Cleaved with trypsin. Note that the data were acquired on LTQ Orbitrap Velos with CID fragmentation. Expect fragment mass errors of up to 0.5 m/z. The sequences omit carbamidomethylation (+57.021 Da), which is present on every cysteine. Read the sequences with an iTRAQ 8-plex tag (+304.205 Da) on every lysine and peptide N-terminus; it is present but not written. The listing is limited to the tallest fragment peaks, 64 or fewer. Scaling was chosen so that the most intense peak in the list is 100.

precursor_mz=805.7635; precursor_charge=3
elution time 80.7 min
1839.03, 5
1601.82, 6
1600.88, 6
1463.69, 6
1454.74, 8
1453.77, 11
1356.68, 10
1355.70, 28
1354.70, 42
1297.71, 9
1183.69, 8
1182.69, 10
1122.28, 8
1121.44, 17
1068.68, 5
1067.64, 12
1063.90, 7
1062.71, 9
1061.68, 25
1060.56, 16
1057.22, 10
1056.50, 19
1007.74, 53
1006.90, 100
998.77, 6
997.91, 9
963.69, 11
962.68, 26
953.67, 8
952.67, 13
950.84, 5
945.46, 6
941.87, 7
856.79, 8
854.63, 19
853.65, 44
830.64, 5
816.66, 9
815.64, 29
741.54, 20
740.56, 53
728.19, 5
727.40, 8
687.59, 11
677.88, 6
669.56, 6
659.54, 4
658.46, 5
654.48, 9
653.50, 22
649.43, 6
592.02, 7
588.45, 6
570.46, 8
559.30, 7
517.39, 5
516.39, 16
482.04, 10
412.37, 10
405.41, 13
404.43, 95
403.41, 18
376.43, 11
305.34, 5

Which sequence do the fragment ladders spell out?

The neutral mass of the precursor (m/z 805.7635, 3+) is 2414.269 Da.

The y ladder begins at 19.018 (water plus a proton) and is read from the C-terminus:
y 403.41: +384.39 = an unresolved gap
y 516.39: +112.98 = L/I
y 653.50: +137.11 = H
y 740.56: +87.06 = S
y 853.65: +113.09 = L/I
y 952.67: +99.02 = V
y 1067.64: +114.97 = D
y 1182.69: +115.05 = D
y 1297.71: +115.02 = D
y 1354.70: +56.99 = G
y 1453.77: +99.07 = V
y 1600.88: +147.11 = F
MH+ exceeds the last y ion by 814.40, corresponding to an unresolved gap

Reading from the N-terminal end, the b series starts at a proton (1.007):
b1 404.43: +403.42 = V with the terminal +304.21
b3 588.45: +184.02 = a gap that fits A + L/I, or P + S (order open)
b4 687.59: +99.14 = V
b5 815.64: +128.05 = Q
b6 962.68: +147.04 = F
b7 1061.68: +99.00 = V

Result: V{184.02}VQFVGDDDVLSHL{384.39}, incomplete where a mass is shown. Any L could be I.

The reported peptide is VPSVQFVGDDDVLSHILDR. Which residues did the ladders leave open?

- PS: calculated 184.085, observed 184.02
- LDR: calculated 384.212, observed 384.39
The peptide's calculated mass is 2414.275 Da.

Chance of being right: 99%
Matched peaks: 403.41 (y(3) +LDR), 516.39 (y(4) +I), 653.50 (y(5) +H), 740.56 (y(6) +S), 853.65 (y(7) +L), 952.67 (y(8) +V), 1067.64 (y(9) +D), 1182.69 (y(10) +D), 592.02 (y(10)(2+)), 1297.71 (y(11) +D), 649.43 (y(11)(2+)), 1354.70 (y(12) +G), 677.88 (y(12)(2+)), 1453.77 (y(13) +V), 727.40 (y(13)(2+)), 1600.88 (y(14) +F), 1006.90 (y(18)(2+)), 404.43 (b(1) +V), 588.45 (b(3) +PS), 687.59 (b(4) +V), 815.64 (b(5) +Q), 962.68 (b(6) +F), 482.04 (b(6)(2+)), 1061.68 (b(7) +V), 950.84 (b(15)(2+)), 1121.44 (b(18)(2+) +ILD), 570.46 (b(3)-18), 376.43 (a(1)), 405.41 (b(1) iso1), 517.39 (y(4) iso1), 654.48 (y(5) iso1), 741.54 (y(6) iso1), 816.66 (b(5) iso1), 854.63 (y(7) iso1), 953.67 (y(8) iso1), 963.69 (b(6) iso1), 1062.71 (b(7) iso1), 1068.68 (y(9) iso1), 1183.69 (y(10) iso1), 1355.70 (y(12) iso1), 1454.74 (y(13) iso1), 1601.82 (y(14) iso1)